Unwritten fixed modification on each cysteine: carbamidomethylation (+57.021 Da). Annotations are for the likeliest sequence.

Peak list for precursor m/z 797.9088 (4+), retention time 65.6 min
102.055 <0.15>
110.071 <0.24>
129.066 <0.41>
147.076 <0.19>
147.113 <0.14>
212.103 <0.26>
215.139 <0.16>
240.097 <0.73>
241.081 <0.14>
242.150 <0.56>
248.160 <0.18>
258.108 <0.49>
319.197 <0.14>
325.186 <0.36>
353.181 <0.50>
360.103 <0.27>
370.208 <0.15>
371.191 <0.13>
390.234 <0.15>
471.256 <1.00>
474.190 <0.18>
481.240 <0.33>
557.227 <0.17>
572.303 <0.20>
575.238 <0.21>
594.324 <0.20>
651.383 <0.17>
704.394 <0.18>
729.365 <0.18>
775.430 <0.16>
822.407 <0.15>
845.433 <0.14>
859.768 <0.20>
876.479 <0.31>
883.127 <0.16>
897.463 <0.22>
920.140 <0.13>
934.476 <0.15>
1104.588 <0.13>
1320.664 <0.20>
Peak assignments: 147.113 -> y1; 248.160 -> y2; 319.197 -> y3; 390.234 -> y4; 704.394 -> y7; 775.430 -> y8; 876.479 -> y9; 1104.588 -> y11; 1320.664 -> y13; 729.365 -> y14²⁺; 859.768 -> y24³⁺; 897.463 -> y25³⁺; 258.108 -> b2; 371.191 -> b3; 240.097 -> b2-H2O; 241.081 -> b2-NH3; 353.181 -> b3-H2O; 481.240 -> b4-H2O; 594.324 -> b5-H2O; 102.055 -> a1; 242.150 -> int. QL; 370.208 -> int. QLQ; 110.071 -> immonium H
Top candidate: EQLQLLEEQ[Deamidated]HRAALAHSEEVTASQVAATK
Certainty: 0.70
Alternative assignments: EQLQLLEEQHRAALAHSEEVTASQVAATK via the M+1 peak 0.25
The extra dalton could be deamidation or an isotope peak.
Protein: Plectin (PLEC, Q15149)
Measured neutral mass: 3187.606 Da

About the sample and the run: The origin of the sample is Homo sapiens. Recorded for this sample: material: saliva; clinical group: healthy; fraction: 6. Digest: trypsin. Fragmented by HCD.